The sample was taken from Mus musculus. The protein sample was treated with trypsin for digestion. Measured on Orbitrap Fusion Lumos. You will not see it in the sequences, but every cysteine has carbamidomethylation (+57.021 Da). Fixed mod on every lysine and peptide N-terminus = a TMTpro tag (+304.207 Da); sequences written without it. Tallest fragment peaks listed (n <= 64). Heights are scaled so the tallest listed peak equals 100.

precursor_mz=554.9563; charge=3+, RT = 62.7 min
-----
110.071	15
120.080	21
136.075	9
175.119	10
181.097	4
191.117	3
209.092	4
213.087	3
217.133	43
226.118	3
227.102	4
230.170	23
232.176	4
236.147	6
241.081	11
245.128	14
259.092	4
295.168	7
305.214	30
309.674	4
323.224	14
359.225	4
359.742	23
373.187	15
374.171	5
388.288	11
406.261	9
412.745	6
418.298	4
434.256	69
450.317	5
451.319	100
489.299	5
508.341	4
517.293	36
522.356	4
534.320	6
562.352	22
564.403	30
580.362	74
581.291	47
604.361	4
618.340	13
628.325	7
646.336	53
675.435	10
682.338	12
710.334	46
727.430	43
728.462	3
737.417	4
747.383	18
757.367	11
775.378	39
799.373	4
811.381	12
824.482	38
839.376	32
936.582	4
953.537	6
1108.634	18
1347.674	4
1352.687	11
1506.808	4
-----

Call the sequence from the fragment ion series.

Precursor (3+) at m/z 554.9563: neutral mass 1661.847 Da.

From a start of water plus a proton (19.018), the y ions read from the C-terminal end:
y1 451.319: +432.301 = K(+304.21)
y2 580.362: +129.043 = E
y3 727.430: +147.068 = F
y4 824.482: +97.052 = P
From the final y ion to the full peptide (MH+): 838.37 = a gap (residues unknown)

b ladder from the N-terminus, baseline proton = 1.007:
b1 434.256: +433.249 = E with the terminal +304.21
b2 581.291: +147.035 = M(+15.99)
b3 710.334: +129.043 = E
b4 839.376: +129.042 = E

The match is the peptide EM[Oxidation]EEPFEK. Its calculated mass is 1661.847 Da.

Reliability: firm
Peak labels:
120.080 Imm-F
209.092 int(EP-H2O)
217.133 int(PF-CO)
227.102 int(EP)
241.081 int(EE-H2O)
245.128 int(PF)
259.092 int(EE)
305.214 tag ion
374.171 int(EPF)
406.261 a1
412.745 y4 2+
434.256 b1
451.319 y1
517.293 b2-CH4SO
562.352 y2-H2O
580.362 y2
581.291 b2
646.336 b3-CH4SO
682.338 a3
710.334 b3
727.430 y3
775.378 b4-CH4SO
811.381 a4
824.482 y4
839.376 b4